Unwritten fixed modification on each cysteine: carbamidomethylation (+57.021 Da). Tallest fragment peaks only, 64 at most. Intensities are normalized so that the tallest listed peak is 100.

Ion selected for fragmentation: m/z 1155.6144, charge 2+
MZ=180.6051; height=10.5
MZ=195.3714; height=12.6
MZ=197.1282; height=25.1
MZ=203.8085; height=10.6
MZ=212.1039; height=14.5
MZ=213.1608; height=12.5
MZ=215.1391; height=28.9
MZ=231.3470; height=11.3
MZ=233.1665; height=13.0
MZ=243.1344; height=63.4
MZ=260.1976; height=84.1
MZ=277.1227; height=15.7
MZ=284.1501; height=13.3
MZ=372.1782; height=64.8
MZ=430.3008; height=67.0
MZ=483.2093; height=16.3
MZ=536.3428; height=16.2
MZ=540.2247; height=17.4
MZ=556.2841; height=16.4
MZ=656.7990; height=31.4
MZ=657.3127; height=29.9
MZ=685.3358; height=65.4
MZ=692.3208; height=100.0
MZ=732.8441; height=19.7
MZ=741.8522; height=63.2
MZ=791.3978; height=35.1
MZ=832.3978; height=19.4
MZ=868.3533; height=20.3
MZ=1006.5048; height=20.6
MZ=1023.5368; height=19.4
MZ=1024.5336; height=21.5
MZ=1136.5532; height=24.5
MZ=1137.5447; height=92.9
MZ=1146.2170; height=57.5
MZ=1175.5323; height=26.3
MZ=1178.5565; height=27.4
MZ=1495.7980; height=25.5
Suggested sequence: IFTGHEFLDDHAVVIADGLIK
Est. probability: 98%
Mods: none | Monoisotopic mass: 2309.2056 Da | Explained intensity: 46% | Stretches of unproven order: I1-H5, L8-D10, I15-D17, G18-L19, I20-K21
Fragment annotation:
213.1608: internal VI
233.1665: a2
260.1976: y2
430.3008: y4
556.2841: b5
656.7990: b11^2+
685.3358: b6
692.3208: b12^2+
732.8441: b13-H2O^2+
741.8522: b13^2+
791.3978: b14^2+
832.3978: b7
1175.5323: b10

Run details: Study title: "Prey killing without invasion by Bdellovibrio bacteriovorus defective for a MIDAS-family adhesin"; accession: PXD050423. Proteomics of empty E. coli prey bdelloplasts left after predation by a Bdellovibrio bacteriovorus mutant lacking the MIDAS adhesin gene bd0875. The aim was to show that predator proteins secreted during failed invasion remain in the dead prey. A single enriched sample was analysed. The sample: organism: Escherichia coli prey with Bdellovibrio bacteriovorus predator; strain: B. bacteriovorus HD100 Δbd0875 on E. coli S17-1; material: empty bdelloplasts enriched by Percoll gradient; genotype: predator deletion of bd0875 (MIDAS adhesin). Proteins were cut into peptides with trypsin. Instrument: Q Exactive; fragmentation: HCD.